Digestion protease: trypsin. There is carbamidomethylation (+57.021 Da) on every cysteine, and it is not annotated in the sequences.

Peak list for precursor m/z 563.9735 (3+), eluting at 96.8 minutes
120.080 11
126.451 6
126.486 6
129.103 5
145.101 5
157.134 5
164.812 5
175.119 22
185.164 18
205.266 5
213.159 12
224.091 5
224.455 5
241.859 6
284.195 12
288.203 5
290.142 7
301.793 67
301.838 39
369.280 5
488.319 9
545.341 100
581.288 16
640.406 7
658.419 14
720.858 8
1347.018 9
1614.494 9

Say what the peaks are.
120.08 (F immonium), 175.12 (y1+), 185.16 (a2+), 213.16 (b2+), 284.20 (b3+), 288.20 (y2+), 488.32 (y4+), 545.34 (y5+), 640.41 (y6-H2O+), 658.42 (y6+)

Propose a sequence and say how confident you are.
LVALFDDEEIGSLLR
Confidence: confident

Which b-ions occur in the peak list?
b2 and b3.

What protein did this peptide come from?
Vacuolar aminopeptidase 1 (SMACR_04402, A0A8S8ZKZ4), residues 340 to 354.

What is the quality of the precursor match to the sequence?
By calculation the m/z is 563.9734, which means an error of +0.1 ppm.